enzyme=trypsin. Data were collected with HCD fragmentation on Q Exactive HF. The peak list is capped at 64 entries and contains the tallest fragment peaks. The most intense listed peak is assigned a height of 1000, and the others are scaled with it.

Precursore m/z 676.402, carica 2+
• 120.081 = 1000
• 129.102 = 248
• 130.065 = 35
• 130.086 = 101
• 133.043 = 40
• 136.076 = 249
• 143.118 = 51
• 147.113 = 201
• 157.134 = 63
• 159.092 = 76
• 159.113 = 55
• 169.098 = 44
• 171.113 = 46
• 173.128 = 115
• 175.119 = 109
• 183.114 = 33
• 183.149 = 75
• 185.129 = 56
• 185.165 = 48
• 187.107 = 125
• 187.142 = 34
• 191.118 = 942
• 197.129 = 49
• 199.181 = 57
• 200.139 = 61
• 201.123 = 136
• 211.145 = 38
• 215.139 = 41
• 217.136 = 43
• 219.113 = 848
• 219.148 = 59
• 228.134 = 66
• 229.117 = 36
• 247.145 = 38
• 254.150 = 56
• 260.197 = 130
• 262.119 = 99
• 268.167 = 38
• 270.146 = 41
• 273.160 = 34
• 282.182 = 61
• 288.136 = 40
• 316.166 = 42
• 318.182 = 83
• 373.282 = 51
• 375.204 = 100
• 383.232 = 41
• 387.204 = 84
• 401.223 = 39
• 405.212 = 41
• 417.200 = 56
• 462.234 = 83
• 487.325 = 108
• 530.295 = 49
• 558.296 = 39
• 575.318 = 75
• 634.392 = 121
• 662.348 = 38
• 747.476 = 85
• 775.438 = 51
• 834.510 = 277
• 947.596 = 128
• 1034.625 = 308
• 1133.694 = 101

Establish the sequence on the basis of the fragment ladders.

Precursor neutral mass is 1350.789 Da (m/z 676.402, charge state 2+).

y series, read from the C-terminus, starting from water plus a proton (19.018):
y1 147.113: +128.095 = K
y2 260.197: +113.084 = L/I
y3 373.282: +113.085 = L/I
y4 487.325: +114.043 = N
y5 634.392: +147.067 = F
y6 747.476: +113.084 = L/I
y7 834.510: +87.034 = S
y8 947.596: +113.086 = L/I
y9 1034.625: +87.029 = S
y10 1133.694: +99.069 = V
From: last y ion; to: whole peptide (MH+); difference: 218.10 = a gap that may be A + F (this step gives no order)

b ions, from the N-terminus, starting at a proton (1.007):
b2 219.113: +218.106 = a gap that may be A + F (this step gives no order)
b3 318.182: +99.069 = V
b4 405.212: +87.030 = S

So far the sequence reads <gap 218.106>VSLSLFNLLK, with masses in place of the unread parts. I and L are not distinguished.

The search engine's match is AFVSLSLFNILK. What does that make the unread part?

AF weighs 218.106, for the gap of 218.106.
The whole peptide comes to 1350.791 Da, against 1350.789 measured.

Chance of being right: 99%
Labelled peaks:
- 120.081: immonium F
- 129.102: y1-H2O
- 130.086: y1-NH3
- 147.113: y1
- 159.113: int VS-CO
- 169.098: int VS-H2O
- 173.128: int SL-CO
- 183.114: int SL-H2O
- 187.107: int VS
- 191.118: a2
- 200.139: int NI-CO
- 201.123: int SL
- 219.113: b2
- 219.148: int FV-CO
- 228.134: int NI
- 247.145: int FV
- 260.197: y2
- 262.119: int FN
- 318.182: b3
- 373.282: y3
- 375.204: int LFN
- 387.204: b4-H2O
- 405.212: b4
- 462.234: int SLFN
- 487.325: y4
- 634.392: y5
- 747.476: y6
- 834.510: y7
- 947.596: y8
- 1034.625: y9
- 1133.694: y10